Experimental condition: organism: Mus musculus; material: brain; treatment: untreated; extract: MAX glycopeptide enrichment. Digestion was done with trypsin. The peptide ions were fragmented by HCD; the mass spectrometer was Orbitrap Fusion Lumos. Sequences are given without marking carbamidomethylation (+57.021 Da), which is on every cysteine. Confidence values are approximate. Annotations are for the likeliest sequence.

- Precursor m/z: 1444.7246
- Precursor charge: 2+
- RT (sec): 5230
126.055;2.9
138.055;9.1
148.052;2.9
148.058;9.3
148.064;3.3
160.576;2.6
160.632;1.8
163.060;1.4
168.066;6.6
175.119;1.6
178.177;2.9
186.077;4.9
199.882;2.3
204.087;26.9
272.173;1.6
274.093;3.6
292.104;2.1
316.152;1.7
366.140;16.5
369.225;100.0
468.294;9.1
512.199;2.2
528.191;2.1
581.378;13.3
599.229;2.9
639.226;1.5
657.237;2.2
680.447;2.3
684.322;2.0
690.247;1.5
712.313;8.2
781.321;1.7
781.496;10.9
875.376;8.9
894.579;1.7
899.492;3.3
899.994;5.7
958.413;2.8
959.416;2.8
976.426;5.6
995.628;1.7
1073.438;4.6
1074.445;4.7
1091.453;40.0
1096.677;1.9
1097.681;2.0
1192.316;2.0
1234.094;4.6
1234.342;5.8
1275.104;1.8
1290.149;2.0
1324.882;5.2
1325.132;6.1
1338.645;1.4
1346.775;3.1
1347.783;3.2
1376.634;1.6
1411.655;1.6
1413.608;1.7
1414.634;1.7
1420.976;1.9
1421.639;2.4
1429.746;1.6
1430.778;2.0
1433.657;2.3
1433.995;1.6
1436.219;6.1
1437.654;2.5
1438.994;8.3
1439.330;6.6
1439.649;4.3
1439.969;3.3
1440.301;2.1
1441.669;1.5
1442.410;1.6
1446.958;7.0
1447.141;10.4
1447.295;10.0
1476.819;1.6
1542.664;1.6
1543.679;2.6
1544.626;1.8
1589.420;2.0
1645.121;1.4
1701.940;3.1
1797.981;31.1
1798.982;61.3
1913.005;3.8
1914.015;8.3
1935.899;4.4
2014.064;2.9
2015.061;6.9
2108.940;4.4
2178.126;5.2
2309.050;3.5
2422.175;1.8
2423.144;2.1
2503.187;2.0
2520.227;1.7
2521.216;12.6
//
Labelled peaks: {"y1": 175.12, "y2": 272.17, "y3": 369.23, "y4": 468.29, "y5": 581.38, "y6": 680.45, "y7": 781.50, "y8": 894.58, "y9": 995.63, "y10": 1096.68, "y12": 1346.78, "y16": 1797.98, "y16^2": 899.49, "y17": 1913.01, "y18": 2014.06, "b4": 599.23, "b5": 712.31, "b6": 875.38, "b7": 976.43, "b8": 1091.45, "b11": 1413.61, "b12": 1542.66, "b21": 2520.23, "b7-H2O": 958.41, "b8-H2O": 1073.44, "b21-NH3": 2503.19, "a5": 684.32, "y16^2 M+1": 899.99, "b7-H2O M+1": 959.42, "b8-H2O M+1": 1074.45, "y10 M+1": 1097.68, "y12 M+1": 1347.78, "b12 M+1": 1543.68, "y16 M+1": 1798.98, "y17 M+1": 1914.02, "y18 M+1": 2015.06}
Peptide matches:
1. YFCQLYTDPPQESYTTITVLVPPR (confidence 99%)
Chemical formula: C133H198N30O40S
Monoisotopic mass: 2887.4102 Da
Matched intensity: 58%
Cleavages seen: 17 of 23
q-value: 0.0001
Precursor neutral mass: 2887.435 Da
Order not fixed by the main ion series: Y1-Q4, P9-Q11, S13-Y14